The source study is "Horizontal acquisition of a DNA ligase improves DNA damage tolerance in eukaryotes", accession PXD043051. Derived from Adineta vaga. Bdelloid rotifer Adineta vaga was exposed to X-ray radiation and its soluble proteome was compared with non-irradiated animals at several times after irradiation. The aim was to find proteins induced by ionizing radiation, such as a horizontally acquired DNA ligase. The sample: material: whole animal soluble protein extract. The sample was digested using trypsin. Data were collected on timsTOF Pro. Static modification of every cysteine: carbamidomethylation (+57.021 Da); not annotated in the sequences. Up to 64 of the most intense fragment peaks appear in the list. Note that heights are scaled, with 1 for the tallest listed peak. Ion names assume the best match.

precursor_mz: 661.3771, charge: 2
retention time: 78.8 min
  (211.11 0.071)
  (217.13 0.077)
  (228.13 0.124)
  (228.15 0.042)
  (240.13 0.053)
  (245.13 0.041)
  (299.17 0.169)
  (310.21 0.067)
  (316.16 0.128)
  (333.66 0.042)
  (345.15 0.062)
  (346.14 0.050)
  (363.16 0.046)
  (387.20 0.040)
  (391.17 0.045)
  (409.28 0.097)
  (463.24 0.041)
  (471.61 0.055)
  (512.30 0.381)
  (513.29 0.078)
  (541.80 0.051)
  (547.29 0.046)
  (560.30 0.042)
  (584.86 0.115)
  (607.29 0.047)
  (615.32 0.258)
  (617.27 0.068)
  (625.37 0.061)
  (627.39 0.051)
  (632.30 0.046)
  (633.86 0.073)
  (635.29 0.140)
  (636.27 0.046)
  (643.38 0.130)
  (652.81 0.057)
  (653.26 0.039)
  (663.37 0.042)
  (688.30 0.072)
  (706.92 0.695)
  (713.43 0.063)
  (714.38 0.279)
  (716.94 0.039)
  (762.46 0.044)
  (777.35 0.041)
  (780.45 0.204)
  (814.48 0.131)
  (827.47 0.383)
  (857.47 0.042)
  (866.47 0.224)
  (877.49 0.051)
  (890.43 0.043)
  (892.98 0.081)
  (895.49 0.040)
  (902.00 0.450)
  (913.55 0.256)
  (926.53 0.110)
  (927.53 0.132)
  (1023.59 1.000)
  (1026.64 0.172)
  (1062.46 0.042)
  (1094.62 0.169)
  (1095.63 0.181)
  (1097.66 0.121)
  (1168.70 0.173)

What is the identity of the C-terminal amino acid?
Lysine (K)

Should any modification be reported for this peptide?
Nope.

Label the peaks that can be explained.
- 211.11: b2-NH3
- 228.13: b2
- 299.17: b3
- 310.21: internal PVI
- 512.30: y9 2+
- 615.32: y5
- 643.38: internal PVIVFS
- 714.38: y6
- 827.47: y7
- 926.53: y8
- 1023.59: y9
- 1094.62: y10
- 1095.63: y10 iso1

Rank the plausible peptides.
{"NLAPVIVFSFSK": "99%"}

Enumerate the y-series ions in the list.
y5, y6, y7, y8, y9 and y10.